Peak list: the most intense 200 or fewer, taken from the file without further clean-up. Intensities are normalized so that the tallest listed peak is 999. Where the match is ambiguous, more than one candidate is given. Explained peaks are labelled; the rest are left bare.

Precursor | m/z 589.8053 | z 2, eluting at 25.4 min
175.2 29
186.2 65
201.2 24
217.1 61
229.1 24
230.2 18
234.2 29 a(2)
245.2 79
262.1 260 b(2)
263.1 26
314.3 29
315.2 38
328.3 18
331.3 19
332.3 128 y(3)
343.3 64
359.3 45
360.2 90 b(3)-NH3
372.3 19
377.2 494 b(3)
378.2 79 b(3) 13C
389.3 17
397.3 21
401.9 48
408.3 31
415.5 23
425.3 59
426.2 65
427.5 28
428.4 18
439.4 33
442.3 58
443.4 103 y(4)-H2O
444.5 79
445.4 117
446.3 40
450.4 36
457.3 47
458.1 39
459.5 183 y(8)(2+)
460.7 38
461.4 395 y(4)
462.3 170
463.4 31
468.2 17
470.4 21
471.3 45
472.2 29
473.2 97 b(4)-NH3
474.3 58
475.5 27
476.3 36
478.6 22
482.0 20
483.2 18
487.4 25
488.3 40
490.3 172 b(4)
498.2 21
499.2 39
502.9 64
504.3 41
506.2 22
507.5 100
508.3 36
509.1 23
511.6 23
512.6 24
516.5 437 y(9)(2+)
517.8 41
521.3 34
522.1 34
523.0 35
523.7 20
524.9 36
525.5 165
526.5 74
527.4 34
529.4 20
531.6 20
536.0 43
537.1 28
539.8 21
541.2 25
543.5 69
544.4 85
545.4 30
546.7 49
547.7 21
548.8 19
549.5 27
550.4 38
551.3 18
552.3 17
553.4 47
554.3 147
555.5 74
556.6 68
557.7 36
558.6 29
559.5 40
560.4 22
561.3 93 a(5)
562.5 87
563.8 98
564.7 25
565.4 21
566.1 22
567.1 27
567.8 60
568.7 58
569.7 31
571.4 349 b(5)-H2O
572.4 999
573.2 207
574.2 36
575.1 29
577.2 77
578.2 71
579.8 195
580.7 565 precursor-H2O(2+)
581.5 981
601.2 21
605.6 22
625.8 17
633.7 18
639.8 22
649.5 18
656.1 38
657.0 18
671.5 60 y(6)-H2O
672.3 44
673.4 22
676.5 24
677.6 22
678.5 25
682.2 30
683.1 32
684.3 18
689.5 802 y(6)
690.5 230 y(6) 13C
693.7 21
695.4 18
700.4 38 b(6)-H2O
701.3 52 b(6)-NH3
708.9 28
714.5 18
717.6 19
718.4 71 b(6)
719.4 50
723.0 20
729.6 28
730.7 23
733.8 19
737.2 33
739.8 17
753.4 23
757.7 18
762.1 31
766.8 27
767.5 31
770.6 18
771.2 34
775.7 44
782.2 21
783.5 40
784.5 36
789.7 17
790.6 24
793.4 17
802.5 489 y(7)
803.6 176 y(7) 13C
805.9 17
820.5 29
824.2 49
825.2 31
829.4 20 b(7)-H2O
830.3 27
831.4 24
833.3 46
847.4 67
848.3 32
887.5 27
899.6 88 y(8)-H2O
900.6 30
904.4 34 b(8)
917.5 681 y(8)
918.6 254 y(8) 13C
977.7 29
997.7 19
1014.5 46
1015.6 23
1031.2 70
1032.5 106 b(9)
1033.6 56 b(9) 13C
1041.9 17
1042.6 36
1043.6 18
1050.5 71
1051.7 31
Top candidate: FNDLVEEGKK [almost certain, 99%]
Monoisotopic mass: 1177.5979 Da | Error: -1.6 ppm | Explained intensity: 44% | Backbone bonds with an ion: 8 of 9 | Neutral mass: 1177.596 Da | Order taken from the database: V5-E6

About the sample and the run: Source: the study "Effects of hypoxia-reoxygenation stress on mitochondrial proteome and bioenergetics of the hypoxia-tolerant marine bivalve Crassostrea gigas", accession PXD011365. The specimen is from Magallana gigas. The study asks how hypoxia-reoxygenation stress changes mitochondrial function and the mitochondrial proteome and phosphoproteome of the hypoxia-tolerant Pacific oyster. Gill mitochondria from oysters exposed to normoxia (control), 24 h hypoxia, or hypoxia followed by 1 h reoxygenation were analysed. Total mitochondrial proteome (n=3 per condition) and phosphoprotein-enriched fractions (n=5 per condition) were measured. Sample details: material: gill mitochondria. Protein cleavage by trypsin. Fragmentation was done with CID. Fragments were measured at unit resolution, so match them within 0.5 m/z.